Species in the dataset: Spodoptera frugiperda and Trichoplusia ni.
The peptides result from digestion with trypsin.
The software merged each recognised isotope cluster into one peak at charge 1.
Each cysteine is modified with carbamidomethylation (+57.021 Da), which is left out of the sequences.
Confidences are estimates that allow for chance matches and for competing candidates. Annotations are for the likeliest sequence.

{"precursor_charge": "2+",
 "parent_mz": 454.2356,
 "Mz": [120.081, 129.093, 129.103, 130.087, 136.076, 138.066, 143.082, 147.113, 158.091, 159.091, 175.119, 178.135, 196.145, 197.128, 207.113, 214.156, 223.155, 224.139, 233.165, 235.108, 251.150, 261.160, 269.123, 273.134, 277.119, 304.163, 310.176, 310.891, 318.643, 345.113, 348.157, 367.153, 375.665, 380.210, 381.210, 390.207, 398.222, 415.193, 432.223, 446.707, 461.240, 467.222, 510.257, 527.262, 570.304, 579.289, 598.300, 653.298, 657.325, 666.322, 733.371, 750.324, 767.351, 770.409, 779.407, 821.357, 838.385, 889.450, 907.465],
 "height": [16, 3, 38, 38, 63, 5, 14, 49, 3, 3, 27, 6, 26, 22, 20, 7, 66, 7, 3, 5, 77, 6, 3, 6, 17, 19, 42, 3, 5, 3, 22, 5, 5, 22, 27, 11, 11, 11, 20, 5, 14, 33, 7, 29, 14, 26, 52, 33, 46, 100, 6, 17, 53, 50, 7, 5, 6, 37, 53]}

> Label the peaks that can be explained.
y(1) +K	147.113
y(2) +Y	310.176
y(3) +A	381.210
y(4) +E	510.257
y(5) +F	657.325
y(6) +L	770.409
b(2) +HL	251.150
b(3) +F	398.222
b(4) +E	527.262
b(5) +A	598.300
y(1)-H2O	129.103
y(1)-NH3	130.087
b(3)-H2O	380.210
a(2)	223.155
a(5)	570.304
p	907.465
internal AY-CO	207.113
internal LF-CO	233.165
internal AY	235.108
internal LF	261.160
internal FE	277.119
internal FEA	348.157
internal LFEA	461.240
Imm-F	120.081
Imm-Y	136.076

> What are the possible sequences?
HLFEAYK
Chance of being right: 0.99
Other contenders: none

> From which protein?
SFRICE_008617 (SFRICE_008617, A0A2H1V145, Spodoptera frugiperda), residues 333 to 339; it is shared, with other genes numbering 1.

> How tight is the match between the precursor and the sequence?
The error is -3.6 ppm relative to the theoretical m/z of 454.2373.

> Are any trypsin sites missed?
Missed sites: 0.